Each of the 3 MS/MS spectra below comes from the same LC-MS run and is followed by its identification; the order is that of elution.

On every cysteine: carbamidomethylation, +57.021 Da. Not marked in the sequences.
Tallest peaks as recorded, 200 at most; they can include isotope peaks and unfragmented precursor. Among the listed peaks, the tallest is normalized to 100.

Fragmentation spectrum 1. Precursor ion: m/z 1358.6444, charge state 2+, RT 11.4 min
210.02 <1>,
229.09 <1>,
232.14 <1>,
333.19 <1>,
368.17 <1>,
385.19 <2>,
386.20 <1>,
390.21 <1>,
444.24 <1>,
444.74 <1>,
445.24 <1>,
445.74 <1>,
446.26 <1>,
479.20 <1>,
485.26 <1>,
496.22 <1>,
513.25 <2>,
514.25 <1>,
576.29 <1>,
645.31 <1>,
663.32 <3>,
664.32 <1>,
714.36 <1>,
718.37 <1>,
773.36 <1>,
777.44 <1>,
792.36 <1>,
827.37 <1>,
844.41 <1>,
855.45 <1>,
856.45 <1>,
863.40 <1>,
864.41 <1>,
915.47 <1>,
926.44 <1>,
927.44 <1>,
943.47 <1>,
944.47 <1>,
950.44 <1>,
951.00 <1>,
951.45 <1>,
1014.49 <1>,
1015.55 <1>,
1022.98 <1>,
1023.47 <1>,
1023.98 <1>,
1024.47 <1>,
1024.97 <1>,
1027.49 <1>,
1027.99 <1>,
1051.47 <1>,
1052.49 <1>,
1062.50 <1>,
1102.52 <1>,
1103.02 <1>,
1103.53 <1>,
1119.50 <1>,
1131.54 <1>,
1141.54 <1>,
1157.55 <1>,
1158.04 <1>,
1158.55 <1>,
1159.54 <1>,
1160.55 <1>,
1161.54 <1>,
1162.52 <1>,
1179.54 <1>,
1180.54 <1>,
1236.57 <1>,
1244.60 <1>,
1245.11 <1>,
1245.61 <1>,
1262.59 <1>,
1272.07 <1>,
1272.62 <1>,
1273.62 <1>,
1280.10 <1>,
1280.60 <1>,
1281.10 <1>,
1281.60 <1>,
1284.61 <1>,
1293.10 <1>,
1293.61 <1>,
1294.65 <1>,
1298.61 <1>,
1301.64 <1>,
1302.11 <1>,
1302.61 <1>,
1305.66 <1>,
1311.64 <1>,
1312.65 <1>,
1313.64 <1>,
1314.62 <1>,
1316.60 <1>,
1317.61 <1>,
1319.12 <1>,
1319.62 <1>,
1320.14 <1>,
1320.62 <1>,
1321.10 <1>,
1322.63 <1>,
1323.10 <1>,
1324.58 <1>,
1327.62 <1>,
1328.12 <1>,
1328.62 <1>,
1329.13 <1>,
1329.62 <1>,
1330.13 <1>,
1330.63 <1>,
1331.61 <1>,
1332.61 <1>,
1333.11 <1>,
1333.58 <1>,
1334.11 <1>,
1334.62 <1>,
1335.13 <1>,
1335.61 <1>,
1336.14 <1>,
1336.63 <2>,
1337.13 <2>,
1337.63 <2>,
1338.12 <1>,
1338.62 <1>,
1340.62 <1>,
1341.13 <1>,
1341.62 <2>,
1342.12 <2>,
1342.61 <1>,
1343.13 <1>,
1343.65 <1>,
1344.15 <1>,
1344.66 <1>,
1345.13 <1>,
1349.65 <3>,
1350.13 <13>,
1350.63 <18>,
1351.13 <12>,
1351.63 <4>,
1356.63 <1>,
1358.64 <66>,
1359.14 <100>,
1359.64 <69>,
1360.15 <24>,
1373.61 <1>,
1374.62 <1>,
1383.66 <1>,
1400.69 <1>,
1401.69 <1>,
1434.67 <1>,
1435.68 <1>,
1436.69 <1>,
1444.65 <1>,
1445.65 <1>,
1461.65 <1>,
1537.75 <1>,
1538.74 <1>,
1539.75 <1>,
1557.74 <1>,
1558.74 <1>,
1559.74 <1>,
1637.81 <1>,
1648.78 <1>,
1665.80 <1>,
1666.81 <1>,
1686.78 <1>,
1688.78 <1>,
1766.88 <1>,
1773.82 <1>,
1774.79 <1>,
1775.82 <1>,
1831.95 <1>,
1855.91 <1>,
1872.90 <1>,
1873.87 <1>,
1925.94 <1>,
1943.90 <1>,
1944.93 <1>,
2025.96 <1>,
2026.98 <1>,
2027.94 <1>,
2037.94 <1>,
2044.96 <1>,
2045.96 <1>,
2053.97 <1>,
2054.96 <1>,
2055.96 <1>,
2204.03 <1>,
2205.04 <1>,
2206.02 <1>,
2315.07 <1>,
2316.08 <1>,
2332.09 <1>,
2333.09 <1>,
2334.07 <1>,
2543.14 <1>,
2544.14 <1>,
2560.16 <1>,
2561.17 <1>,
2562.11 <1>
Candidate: NNRQPYAVSELAGHQTSAESWGTGR
Est. probability: 0.99
Molecular formula: C114H174N38O40
Bond coverage: 22 of 24
Organism: Homo sapiens
Peak labels:
232.14  y2
333.19  y3
390.21  y4
576.29  y5
663.32  y6
792.36  y7
863.40  y8
950.44  y9
1051.47  y10
1179.54  y11
1316.60  y12
1373.61  y13
1444.65  y14
1557.74  y15
1686.78  y16
1773.82  y17
1872.90  y18
1943.90  y19
2204.03  y21
1102.52  y21^2+
2332.09  y22
1244.60  y23^2+
1301.64  y24^2+
229.09  b2
385.19  b3
513.25  b4
773.36  b6
844.41  b7
943.47  b8
1159.54  b10
1272.62  b11
1343.65  b12
1400.69  b13
1537.75  b14
1665.80  b15
1766.88  b16
2053.97  b19
1027.49  b19^2+
645.31  y6-H2O
1162.52  y11-NH3
1298.61  y12-H2O
2315.07  y22-NH3
1157.55  y22-H2O^2+
1293.10  y24-NH3^2+
368.17  b3-NH3
496.22  b4-NH3
827.37  b7-NH3
926.44  b8-NH3
1141.54  b10-H2O
1383.66  b13-NH3
1648.78  b15-NH3
1062.50  b20-NH3^2+
1262.59  b24-H2O^2+
485.26  a4
915.47  a8
1637.81  a15
2025.96  a19
1349.65  prec-H2O^2+
1350.13  prec-NH3^2+
1358.64  prec^2+
386.20  b3 M+1
514.25  b4 M+1
664.32  y6 M+1
864.41  y8 M+1
944.47  b8 M+1
1027.99  b19^2+ M+1
1103.02  y21^2+ M+1
1103.53  y21^2+ M+2
1160.55  b10 M+1
1161.54  b10 M+2
1180.54  y11 M+1
1245.11  y23^2+ M+1
1245.61  y23^2+ M+2
1273.62  b11 M+1
1293.61  y24-NH3^2+ M+1
1317.61  y12 M+1
1344.66  b12 M+1
1350.63  prec-NH3^2+ M+1
1351.13  prec-NH3^2+ M+2
1351.63  prec-NH3^2+ M+3
1359.14  prec^2+ M+1
1359.64  prec^2+ M+2
1360.15  prec^2+ M+3
1374.62  y13 M+1
1401.69  b13 M+1
1445.65  y14 M+1
1538.74  b14 M+1
1539.75  b14 M+2
1558.74  y15 M+1
1559.74  y15 M+2
1666.81  b15 M+1
2026.98  a19 M+1
2054.96  b19 M+1
2055.96  b19 M+2
2205.04  y21 M+1
2316.08  y22-NH3 M+1
2333.09  y22 M+1

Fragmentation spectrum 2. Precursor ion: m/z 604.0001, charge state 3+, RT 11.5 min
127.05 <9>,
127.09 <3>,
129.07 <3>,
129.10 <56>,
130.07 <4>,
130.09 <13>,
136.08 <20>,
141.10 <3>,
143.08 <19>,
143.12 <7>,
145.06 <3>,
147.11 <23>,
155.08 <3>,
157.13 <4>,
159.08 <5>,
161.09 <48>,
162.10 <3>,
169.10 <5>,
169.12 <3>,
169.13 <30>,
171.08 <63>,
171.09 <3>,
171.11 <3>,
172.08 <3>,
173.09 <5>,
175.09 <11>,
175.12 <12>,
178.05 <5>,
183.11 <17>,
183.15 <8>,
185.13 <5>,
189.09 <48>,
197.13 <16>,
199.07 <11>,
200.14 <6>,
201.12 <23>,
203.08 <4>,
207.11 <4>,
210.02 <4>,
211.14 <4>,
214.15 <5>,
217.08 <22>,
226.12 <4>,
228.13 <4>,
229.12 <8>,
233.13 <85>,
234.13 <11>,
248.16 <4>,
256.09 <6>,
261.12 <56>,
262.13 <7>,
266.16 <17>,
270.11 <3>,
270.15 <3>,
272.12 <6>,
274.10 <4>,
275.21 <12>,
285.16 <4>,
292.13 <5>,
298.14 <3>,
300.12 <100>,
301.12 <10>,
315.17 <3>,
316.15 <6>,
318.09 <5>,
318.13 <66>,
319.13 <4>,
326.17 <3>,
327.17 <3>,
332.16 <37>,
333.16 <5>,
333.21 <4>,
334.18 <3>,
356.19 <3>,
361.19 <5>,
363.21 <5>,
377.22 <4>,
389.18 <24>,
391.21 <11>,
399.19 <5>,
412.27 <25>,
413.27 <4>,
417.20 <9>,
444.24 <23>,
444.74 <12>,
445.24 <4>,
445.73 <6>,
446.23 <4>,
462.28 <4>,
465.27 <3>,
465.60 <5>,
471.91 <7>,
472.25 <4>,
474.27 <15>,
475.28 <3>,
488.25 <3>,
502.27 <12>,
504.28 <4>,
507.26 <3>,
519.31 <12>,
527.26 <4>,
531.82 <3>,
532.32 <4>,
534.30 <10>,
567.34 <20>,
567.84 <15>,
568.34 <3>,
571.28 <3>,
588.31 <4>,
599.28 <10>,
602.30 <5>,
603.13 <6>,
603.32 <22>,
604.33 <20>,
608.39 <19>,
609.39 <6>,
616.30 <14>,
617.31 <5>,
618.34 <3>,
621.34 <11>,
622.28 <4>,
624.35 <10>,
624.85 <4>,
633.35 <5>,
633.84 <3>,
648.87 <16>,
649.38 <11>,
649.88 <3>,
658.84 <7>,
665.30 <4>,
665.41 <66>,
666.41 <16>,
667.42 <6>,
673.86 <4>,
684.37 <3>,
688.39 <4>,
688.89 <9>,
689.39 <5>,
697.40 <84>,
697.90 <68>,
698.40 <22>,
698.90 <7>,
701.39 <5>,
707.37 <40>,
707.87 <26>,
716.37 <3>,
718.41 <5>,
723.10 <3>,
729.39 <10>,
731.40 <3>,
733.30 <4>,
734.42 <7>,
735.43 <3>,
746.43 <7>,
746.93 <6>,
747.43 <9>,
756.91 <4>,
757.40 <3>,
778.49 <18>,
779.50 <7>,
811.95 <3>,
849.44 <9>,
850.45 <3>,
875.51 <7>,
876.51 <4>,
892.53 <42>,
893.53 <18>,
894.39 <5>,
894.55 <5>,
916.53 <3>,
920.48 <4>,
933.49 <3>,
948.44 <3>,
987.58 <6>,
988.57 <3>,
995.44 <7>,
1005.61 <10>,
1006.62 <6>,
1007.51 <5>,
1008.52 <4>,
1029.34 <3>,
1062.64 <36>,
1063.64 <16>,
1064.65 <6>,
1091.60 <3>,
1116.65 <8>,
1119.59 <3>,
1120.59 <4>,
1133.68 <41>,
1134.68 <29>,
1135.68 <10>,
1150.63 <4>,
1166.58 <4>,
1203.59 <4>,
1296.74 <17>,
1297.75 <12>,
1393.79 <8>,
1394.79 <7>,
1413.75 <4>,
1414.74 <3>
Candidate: TSEVPYAGINIGPVHKK
Est. probability: 0.99
Molecular formula: C82H132N22O24
Bond coverage: 14 of 16
Organism: Homo sapiens
Peak labels:
147.11  y1
275.21  y2
412.27  y3
608.39  y5
665.41  y6
333.21  y6^2+
778.49  y7
892.53  y8
1005.61  y9
1062.64  y10
531.82  y10^2+
1133.68  y11
567.34  y11^2+
1296.74  y12
648.87  y12^2+
1393.79  y13
697.40  y13^2+
189.09  b2
318.13  b3
417.20  b4
129.10  y1-H2O
130.09  y1-NH3
875.51  y8-NH3
1116.65  y11-NH3
688.89  y13-NH3^2+
171.08  b2-H2O
300.12  b3-H2O
399.19  b4-H2O
161.09  a2
127.09  GP-CO internal
129.07  AG internal
143.12  GI-CO internal
155.08  GP internal
169.13  VP-CO internal
171.11  GI internal
197.13  VP internal
199.07  SE-H2O internal
200.14  IN-CO internal
201.12  EV-CO internal
217.08  SE internal
228.13  IN internal
229.12  EV internal
233.13  PY-CO internal
261.12  PY internal
266.16  HK internal
285.16  GIN internal
292.13  YAG internal
298.14  SEV-H2O internal
316.15  SEV internal
326.17  EVP internal
332.16  PYA internal
356.19  AGIN internal
391.21  GPVH internal
462.28  PVHK internal
502.27  PYAGI internal
616.30  PYAGIN internal
136.08  Imm-Y
162.10  a2 M+1
172.08  b2-H2O M+1
234.13  PY-CO internal M+1
262.13  PY internal M+1
301.12  b3-H2O M+1
319.13  b3 M+1
333.16  PYA internal M+1
413.27  y3 M+1
567.84  y11^2+ M+1
568.34  y11^2+ M+2
609.39  y5 M+1
617.31  PYAGIN internal M+1
649.38  y12^2+ M+1
649.88  y12^2+ M+2
666.41  y6 M+1
667.42  y6 M+2
689.39  y13-NH3^2+ M+1
697.90  y13^2+ M+1
698.40  y13^2+ M+2
779.50  y7 M+1
876.51  y8-NH3 M+1
893.53  y8 M+1
1006.62  y9 M+1
1063.64  y10 M+1
1134.68  y11 M+1
1135.68  y11 M+2
1394.79  y13 M+1

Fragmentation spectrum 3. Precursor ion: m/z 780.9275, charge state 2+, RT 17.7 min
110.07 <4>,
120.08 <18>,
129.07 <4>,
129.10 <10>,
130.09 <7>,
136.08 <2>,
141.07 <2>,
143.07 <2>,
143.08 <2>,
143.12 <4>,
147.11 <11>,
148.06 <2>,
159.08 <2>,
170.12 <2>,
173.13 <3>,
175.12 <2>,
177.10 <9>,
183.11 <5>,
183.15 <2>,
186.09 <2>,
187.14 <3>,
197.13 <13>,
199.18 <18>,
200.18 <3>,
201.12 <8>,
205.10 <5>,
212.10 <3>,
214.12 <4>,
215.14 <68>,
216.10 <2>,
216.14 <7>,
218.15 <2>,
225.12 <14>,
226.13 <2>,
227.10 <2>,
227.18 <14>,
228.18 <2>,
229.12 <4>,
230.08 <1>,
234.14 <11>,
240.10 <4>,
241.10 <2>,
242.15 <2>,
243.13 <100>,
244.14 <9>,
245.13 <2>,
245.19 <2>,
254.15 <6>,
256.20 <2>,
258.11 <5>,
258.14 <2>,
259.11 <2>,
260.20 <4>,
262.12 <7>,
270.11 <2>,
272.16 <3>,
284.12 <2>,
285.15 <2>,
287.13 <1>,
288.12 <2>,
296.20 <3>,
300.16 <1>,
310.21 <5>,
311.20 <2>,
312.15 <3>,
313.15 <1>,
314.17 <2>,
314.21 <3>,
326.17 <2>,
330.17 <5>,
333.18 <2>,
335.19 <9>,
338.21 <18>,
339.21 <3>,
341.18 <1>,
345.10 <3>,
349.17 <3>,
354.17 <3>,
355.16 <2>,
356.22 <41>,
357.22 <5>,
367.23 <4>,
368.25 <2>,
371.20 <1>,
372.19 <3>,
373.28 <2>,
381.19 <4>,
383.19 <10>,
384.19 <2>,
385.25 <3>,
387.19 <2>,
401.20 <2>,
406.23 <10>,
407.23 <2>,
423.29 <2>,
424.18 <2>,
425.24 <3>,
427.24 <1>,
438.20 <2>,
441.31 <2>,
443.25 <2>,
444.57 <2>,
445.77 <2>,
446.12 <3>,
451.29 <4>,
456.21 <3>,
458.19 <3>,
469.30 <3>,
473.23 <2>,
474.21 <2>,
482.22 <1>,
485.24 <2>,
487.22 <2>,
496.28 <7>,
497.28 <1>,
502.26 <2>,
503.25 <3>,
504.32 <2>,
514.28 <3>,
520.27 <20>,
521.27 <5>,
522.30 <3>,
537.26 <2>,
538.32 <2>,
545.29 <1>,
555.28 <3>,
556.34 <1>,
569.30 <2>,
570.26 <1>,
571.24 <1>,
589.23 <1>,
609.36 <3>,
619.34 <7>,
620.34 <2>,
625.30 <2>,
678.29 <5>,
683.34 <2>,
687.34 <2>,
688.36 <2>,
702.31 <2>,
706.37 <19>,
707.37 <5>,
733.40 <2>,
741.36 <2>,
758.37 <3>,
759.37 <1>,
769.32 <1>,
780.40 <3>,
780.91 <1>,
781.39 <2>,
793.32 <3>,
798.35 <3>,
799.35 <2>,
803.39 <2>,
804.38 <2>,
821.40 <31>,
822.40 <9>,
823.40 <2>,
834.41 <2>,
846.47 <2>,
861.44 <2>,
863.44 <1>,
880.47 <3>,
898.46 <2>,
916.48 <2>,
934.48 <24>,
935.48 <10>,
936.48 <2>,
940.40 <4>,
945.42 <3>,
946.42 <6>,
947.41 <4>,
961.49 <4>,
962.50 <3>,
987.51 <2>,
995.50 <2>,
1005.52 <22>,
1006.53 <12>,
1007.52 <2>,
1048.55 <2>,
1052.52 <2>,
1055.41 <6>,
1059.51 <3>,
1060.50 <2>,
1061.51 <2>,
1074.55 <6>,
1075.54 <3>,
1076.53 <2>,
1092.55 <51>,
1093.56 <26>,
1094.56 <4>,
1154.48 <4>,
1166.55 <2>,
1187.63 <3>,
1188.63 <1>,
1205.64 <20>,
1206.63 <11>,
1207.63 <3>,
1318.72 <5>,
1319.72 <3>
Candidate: ELLLSAIDSVNATSK
Est. probability: 0.99
Molecular formula: C67H117N17O25
Bond coverage: 13 of 14
Organism: Homo sapiens
Peak labels:
147.11  y1
234.14  y2
335.19  y3
406.23  y4
520.27  y5
619.34  y6
706.37  y7
821.40  y8
934.48  y9
1005.52  y10
1092.55  y11
1205.64  y12
1318.72  y13
243.13  b2
356.22  b3
469.30  b4
556.34  b5
129.10  y1-H2O
130.09  y1-NH3
502.26  y5-H2O
503.25  y5-NH3
688.36  y7-H2O
803.39  y8-H2O
987.51  y10-H2O
1074.55  y11-H2O
1187.63  y12-H2O
225.12  b2-H2O
338.21  b3-H2O
451.29  b4-H2O
538.32  b5-H2O
609.36  b6-H2O
215.14  a2
441.31  a4
141.07  SA-H2O internal
159.08  SA internal
173.13  LS-CO internal
183.11  LS-H2O internal
186.09  NA internal
199.18  LL-CO internal
201.12  LS internal
214.12  VN internal
227.18  LL internal
229.12  ID internal
254.15  LSA-H2O internal
272.16  LSA internal
287.13  NAT internal
296.20  LLS-H2O internal
300.16  AID internal
314.21  LLS internal
372.19  SVNA internal
385.25  LLSA internal
387.19  SAID internal
200.18  LL-CO internal M+1
216.14  a2 M+1
226.13  b2-H2O M+1
228.18  LL internal M+1
244.14  b2 M+1
339.21  b3-H2O M+1
357.22  b3 M+1
407.23  y4 M+1
521.27  y5 M+1
620.34  y6 M+1
707.37  y7 M+1
822.40  y8 M+1
823.40  y8 M+2
935.48  y9 M+1
936.48  y9 M+2
1006.53  y10 M+1
1007.52  y10 M+2
1093.56  y11 M+1
1094.56  y11 M+2
1188.63  y12-H2O M+1
1206.63  y12 M+1
1207.63  y12 M+2
1319.72  y13 M+1

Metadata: The sample was obtained from Homo sapiens. WRNIP1 was immunoprecipitated from human clear cell renal cell carcinoma 786-O cells, treated with the proteasome inhibitor MG132, to identify its binding partners by mass spectrometry. Conditions of this sample: strain: 786-O; material: cell lysate immunoprecipitate; health: clear cell renal cell carcinoma; treatment: MG132; time: 6 h; extract: anti-WRNIP1 immunoprecipitation. Digested with trypsin. Mass spectrometer Q Exactive HF, fragmentation HCD.